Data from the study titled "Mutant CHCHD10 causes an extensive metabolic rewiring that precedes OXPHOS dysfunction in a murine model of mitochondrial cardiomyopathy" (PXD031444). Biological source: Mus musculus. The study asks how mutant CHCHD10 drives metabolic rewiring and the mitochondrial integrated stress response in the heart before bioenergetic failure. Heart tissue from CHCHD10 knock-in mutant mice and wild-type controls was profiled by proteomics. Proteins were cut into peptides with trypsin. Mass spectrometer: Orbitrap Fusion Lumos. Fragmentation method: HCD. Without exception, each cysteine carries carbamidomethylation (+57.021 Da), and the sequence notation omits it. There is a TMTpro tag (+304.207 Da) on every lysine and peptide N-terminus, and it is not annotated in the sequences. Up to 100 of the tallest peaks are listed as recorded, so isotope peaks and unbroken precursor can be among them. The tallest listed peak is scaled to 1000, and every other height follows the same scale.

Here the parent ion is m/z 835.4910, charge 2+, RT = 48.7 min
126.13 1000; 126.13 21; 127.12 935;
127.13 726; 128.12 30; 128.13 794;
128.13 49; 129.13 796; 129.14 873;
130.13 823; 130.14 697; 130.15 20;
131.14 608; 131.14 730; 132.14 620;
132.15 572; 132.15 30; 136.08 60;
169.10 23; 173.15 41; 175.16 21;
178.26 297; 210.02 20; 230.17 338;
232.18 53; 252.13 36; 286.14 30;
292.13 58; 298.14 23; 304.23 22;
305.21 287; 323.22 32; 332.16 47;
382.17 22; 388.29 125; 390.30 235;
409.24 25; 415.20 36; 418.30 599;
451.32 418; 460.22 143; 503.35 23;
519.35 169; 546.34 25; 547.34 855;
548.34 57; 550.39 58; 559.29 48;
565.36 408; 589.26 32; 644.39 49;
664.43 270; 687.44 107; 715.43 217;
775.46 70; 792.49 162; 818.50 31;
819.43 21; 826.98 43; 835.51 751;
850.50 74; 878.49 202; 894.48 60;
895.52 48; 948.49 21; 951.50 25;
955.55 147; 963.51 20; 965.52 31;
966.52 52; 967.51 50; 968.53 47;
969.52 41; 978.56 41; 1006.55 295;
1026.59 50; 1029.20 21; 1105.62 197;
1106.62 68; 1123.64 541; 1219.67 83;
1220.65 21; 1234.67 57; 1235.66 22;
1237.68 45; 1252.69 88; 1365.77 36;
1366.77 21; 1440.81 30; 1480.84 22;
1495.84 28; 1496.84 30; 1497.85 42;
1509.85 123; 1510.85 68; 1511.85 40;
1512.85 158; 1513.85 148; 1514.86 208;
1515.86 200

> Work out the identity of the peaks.
mz,ion
451.32,y1
565.36,y2
664.43,y3
792.49,y4
955.55,y5
1026.59,y6
1123.64,y7
1252.69,y8
418.30,b1
547.34,b2
644.39,b3
715.43,b4
878.49,b5
1006.55,b6
1105.62,b7
1219.67,b8
775.46,y4-NH3
1234.67,y8-H2O
390.30,a1
519.35,a2
687.44,a4
850.50,a5
978.56,a6
826.98,parent-NH3++
169.10,int(PA)
292.13,int(YQ)
298.14,int(EPA)
332.16,int(PAY)
460.22,int(PAYQ)
559.29,int(PAYQV)
136.08,immonium Y
305.21,tag ion
126.13,reporter ion
126.13,reporter ion
127.12,reporter ion
127.13,reporter ion
128.12,reporter ion
128.13,reporter ion
128.13,reporter ion
129.13,reporter ion
129.14,reporter ion
130.13,reporter ion
130.14,reporter ion
130.15,reporter ion
131.14,reporter ion
131.14,reporter ion
132.14,reporter ion
132.15,reporter ion
132.15,reporter ion
548.34,b2 isotope
1106.62,b7 isotope

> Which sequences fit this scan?
LEPAYQVNK
Assignment confidence: 99%

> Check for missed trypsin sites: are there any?
It has none.

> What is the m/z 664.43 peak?
Ion: y3. m/z: 664.43. Corresponds to the last 3 residues (VNK), charge 1+.